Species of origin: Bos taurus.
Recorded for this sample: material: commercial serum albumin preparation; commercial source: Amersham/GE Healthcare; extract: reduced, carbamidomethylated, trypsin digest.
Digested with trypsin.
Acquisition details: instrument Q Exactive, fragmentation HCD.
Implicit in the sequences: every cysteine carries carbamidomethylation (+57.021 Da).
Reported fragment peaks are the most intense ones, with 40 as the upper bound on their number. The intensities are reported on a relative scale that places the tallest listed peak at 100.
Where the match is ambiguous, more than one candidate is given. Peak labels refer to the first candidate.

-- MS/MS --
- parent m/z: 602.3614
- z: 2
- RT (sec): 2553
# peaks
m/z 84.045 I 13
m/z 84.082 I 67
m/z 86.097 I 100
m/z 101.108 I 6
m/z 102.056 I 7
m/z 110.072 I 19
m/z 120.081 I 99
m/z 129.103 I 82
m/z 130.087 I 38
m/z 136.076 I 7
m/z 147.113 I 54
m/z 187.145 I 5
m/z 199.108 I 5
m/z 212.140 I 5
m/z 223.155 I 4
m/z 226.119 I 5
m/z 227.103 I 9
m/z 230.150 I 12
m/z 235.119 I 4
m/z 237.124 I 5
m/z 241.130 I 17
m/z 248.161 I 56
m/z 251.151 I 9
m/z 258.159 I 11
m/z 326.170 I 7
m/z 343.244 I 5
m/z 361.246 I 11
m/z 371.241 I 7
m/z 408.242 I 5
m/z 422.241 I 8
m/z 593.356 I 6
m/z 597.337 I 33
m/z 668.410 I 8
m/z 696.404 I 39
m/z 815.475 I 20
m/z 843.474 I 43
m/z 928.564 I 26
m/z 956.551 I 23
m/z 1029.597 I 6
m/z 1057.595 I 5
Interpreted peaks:
imm E-H2O 84.045
imm K-NH3 84.082
imm L/I 86.097
imm K 101.108
imm E 102.056
imm F 120.081
y1-H2O 129.103
y1-NH3 130.087
y1 147.113
internal PE-CO 199.108
internal PE 227.103
y2-H2O 230.150
b2-NH3 241.130
y2 248.161
b2 258.159
internal PEV 326.170
a3 343.244
y3 361.246
b3 371.241
b7 2+ 422.241
precursor-H2O 2+ 593.356
b5 597.337
a6 668.410
b6 696.404
y7-H2O 815.475
b7 843.474
a8 928.564
b8 956.551
Possible sequences:
1. TRIPEVFLTK 99%
Monoisotopic mass: 1202.7023 Da | Mass error: +4.9 ppm | Explained intensity: 91%